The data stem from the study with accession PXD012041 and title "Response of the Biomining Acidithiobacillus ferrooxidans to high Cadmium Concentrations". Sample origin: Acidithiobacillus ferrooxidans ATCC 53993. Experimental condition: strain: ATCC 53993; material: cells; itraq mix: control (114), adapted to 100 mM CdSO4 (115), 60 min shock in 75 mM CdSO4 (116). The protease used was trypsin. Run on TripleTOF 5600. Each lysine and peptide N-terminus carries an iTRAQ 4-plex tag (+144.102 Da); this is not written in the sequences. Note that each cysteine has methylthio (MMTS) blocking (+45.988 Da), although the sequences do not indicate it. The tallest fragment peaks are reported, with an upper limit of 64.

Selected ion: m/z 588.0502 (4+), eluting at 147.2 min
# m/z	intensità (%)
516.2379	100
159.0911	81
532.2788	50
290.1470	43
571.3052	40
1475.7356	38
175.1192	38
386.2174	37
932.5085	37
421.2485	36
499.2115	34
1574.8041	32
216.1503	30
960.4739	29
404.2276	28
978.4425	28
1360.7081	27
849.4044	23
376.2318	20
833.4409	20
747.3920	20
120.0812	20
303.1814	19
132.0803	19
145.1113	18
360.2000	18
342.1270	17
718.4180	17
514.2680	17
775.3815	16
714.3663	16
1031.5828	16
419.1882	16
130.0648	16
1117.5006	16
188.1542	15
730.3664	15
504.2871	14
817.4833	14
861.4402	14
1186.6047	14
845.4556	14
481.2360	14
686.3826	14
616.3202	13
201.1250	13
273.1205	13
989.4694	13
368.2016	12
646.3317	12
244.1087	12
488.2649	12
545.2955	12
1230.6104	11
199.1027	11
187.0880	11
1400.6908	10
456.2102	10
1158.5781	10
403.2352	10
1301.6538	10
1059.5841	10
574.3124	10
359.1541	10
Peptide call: ASTQGWVDLLRESFVPEDR (prob. 99%)
PTMs: only the fixed ones | Molecular formula: C101[13C]3H161N28[15N]O33 | Intensity explained: 62% | Bonds covered: 13 of 18 | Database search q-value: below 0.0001
Matched peaks: 175.1192 y1 +R, 290.1470 y2 +D, 419.1882 y3 +E, 516.2379 y4 +P, 849.4044 y7 +SFV, 978.4425 y8 +E, 1360.7081 y11 +LLR, 1475.7356 y12 +D, 1574.8041 y13 +V, 216.1503 b1 +A, 303.1814 b2 +S, 404.2276 b3 +T, 532.2788 b4 +Q, 775.3815 b6 +GW, 989.4694 b8 +VD, 686.3826 b11^2+ +LLR, 273.1205 y2-NH3, 499.2115 y4-NH3, 1117.5006 y9-NH3, 1230.6104 y10-NH3, 386.2174 b3-H2O, 514.2680 b4-H2O, 571.3052 b5-H2O, 188.1542 a1, 376.2318 a3, 504.2871 a4, 244.1087 internal-GW, 342.1270 internal-PED, 120.0812 immonium F, 159.0911 immonium W